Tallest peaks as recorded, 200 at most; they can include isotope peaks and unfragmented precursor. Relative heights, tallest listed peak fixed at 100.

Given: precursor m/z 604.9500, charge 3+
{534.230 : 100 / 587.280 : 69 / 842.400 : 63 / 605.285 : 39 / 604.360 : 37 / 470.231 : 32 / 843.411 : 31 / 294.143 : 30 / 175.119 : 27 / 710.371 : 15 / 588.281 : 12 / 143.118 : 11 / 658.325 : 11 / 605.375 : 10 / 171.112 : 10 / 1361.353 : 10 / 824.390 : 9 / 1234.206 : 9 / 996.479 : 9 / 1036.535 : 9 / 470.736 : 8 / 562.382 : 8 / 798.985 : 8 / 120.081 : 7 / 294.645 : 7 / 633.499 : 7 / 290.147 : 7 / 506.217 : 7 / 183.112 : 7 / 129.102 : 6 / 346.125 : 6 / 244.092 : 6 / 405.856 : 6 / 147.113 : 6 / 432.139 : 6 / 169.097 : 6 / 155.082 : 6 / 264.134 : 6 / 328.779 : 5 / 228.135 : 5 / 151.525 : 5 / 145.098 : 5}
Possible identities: {"GLTDDQ(deam)VSGPPSAPAEDR": "50%", "GLTDDQVSGPPSAPAEDR selected as M+1": "40%"}
Source protein: Protein TFG (TFG, Q92734)
Protein positions: 186-203
Organism: Homo sapiens
Measured neutral mass: 1811.828 Da
Peak labels (top candidate): 587.280 y5, 842.400 y8, 470.231 y9 2+, 843.411 y8 isotope, 294.143 y5 2+, 175.119 y1, 588.281 y5 isotope, 143.118 a2, 171.112 b2, 824.390 y8-H2O, 996.479 y10, 470.736 y9 2+ isotope, 294.645 y5 2+ isotope, 290.147 y2, 169.097 int. AP, 155.082 int. GP

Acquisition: The sample under study is from Homo sapiens. MS2 fragmentation method: HCD.